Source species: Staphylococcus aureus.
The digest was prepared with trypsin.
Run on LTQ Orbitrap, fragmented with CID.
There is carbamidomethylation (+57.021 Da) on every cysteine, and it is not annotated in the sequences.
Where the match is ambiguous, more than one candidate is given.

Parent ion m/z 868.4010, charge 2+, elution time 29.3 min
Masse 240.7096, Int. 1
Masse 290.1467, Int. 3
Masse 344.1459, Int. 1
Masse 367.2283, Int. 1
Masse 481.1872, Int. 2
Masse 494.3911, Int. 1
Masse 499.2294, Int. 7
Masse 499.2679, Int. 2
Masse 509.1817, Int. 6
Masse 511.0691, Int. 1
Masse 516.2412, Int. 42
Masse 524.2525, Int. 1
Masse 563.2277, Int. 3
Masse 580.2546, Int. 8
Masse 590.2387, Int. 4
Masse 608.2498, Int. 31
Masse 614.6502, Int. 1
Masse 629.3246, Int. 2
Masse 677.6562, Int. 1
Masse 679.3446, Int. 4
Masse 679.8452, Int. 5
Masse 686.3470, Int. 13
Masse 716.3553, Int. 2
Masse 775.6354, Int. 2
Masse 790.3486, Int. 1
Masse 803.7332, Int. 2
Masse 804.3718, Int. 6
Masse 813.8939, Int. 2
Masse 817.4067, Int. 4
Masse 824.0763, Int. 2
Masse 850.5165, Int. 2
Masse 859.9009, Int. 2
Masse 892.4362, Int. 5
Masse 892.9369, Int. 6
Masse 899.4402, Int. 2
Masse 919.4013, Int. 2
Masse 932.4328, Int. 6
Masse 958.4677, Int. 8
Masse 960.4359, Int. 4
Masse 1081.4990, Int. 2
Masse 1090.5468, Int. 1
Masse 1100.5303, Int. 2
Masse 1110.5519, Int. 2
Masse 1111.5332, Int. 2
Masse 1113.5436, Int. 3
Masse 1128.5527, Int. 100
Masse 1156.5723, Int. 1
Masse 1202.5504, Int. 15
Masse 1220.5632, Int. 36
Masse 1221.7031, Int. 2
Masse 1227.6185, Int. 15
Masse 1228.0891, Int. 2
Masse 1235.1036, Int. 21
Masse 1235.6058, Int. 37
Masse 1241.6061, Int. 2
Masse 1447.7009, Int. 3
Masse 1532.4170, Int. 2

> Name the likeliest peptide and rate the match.
AGCGYVPVDTSIPEDR, 99%

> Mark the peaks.
y10 (1128.5527), y4 (516.2412), b12 (1220.5632), b6 (608.2498), y11 (1227.6185), b12-H2O (1202.5504), a6 (580.2546), b5 (509.1817), b8 (804.3718), y8 (932.4328), b6-H2O (590.2387), y7 (817.4067), y2 (290.1467), y13 (1447.7009), a5 (481.1872), y6 (716.3553), b9 (919.4013), y5 (629.3246), y10-H2O (1110.5519), y10-NH3 (1111.5332)